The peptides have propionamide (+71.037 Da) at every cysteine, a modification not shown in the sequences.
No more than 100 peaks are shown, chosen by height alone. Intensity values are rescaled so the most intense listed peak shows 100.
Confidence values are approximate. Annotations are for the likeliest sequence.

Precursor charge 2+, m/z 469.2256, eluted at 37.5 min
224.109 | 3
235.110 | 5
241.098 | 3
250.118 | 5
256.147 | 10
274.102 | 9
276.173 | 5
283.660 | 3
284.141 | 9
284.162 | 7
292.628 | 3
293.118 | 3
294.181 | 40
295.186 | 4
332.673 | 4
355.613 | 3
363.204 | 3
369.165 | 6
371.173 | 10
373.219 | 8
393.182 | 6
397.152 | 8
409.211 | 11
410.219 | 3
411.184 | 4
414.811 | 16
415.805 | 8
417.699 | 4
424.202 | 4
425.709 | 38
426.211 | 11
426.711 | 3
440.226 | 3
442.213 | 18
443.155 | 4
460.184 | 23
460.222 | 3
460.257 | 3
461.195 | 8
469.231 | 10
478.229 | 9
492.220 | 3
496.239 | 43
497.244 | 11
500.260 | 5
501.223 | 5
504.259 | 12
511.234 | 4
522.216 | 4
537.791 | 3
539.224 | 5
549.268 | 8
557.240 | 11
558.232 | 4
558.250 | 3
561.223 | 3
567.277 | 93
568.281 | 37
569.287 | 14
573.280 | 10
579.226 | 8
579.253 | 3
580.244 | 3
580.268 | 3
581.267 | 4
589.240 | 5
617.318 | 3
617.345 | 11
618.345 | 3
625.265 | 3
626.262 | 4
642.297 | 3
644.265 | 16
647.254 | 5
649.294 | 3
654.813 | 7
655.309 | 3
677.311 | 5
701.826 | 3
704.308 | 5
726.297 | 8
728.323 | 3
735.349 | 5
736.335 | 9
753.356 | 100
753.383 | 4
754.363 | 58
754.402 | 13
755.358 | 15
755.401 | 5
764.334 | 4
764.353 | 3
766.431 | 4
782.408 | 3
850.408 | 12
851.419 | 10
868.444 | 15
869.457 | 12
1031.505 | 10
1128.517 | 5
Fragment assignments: 294.181 y2 +FK; 409.211 y3 +D; 496.239 y4 +S; 567.277 y5 +A; 284.141 y5++; 753.356 y6 +W; 850.408 y7 +P; 425.709 y7++; 371.173 b3 +SPW; 442.213 b4 +A; 644.265 b6 +SD; 276.173 y2-H2O; 478.229 y4-H2O; 549.268 y5-H2O; 735.349 y6-H2O; 736.335 y6-NH3; 424.202 b4-H2O; 511.234 b5-H2O; 626.262 b6-H2O; 460.222 parent-H2O++; 274.102 int(ASD); 460.184 int(WASD); 704.308 int(PWASDF); 295.186 y2 isotope; 410.219 y3 isotope; 426.211 y7++ isotope; 426.711 y7++ 2nd isotope; 497.244 y4 isotope; 568.281 y5 isotope; 569.287 y5 2nd isotope; 754.363 y6 isotope; 851.419 y7 isotope
Putative IDs:
#1 SPWASDFK [99%]
Modifications: none; Formula: C44H60N10O13; Calculated mass: 936.4341 Da; Precursor mass error: +2.7 ppm; Intensity explained: 62%; Bond coverage: 6 of 7; From protein: Microtubule-associated protein 1A (MAP1A, P78559); Position in protein: 1749-1756; Observed mass: 936.437 Da; Residues whose order the peaks leave open: F7-K8

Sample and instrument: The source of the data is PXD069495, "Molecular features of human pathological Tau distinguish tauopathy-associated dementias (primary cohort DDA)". The sample material stems from Homo sapiens. Cortex homogenised, sarkosyl-insoluble fraction isolated by ultracentrifugation, FASP trypsin digestion with acrylamide alkylation, C18 desalting; nanoElute C18 90 min gradient on timsTOF Pro in DDA-PASEF mode. Experimental condition: material: cerebral cortex; clinical group: chronic traumatic encephalopathy; extract: sarkosyl-insoluble fraction. The digest was prepared with trypsin. Spectrometer: timsTOF Pro.